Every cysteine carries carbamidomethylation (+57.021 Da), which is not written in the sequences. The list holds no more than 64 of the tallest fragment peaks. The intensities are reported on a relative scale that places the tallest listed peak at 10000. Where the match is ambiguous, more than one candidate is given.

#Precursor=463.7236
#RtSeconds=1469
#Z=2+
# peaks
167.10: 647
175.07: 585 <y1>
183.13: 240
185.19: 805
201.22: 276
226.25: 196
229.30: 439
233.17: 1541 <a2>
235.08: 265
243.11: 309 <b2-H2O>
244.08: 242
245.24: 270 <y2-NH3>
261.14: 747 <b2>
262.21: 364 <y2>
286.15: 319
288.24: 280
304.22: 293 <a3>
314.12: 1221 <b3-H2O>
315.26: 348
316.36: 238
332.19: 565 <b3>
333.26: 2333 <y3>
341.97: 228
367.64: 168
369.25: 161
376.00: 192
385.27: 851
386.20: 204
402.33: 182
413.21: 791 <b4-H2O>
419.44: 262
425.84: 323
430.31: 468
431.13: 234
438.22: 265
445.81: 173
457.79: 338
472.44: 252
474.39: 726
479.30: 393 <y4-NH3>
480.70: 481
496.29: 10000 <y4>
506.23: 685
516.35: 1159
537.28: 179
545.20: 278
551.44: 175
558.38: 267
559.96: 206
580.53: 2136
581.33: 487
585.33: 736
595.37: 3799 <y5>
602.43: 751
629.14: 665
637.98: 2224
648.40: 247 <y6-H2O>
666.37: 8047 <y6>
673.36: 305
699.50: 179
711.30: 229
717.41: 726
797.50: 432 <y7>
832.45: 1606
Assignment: EMAVYASR (confident, 99%)
PTMs: none | Error: -0.1 ppm | Bonds covered: 7 of 7 | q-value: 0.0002 | Neutral mass: 925.433 Da

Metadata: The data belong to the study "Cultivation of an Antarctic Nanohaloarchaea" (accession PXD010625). Recorded for this sample: run type: fraction series; organism: Candidatus Nanohaloarchaeum antarcticus with Halorubrum lacusprofundi (enrichment co-culture); material: cells (whole cell protein extract); extract: SDS-PAGE gel slice, in-gel trypsin digest; fraction: gel slice 52-95 kDa. Proteins were proteolysed with trypsin. Measurements were performed with Orbitrap Fusion Lumos as the instrument. Fragment masses are of low resolution, good to about 0.5 m/z.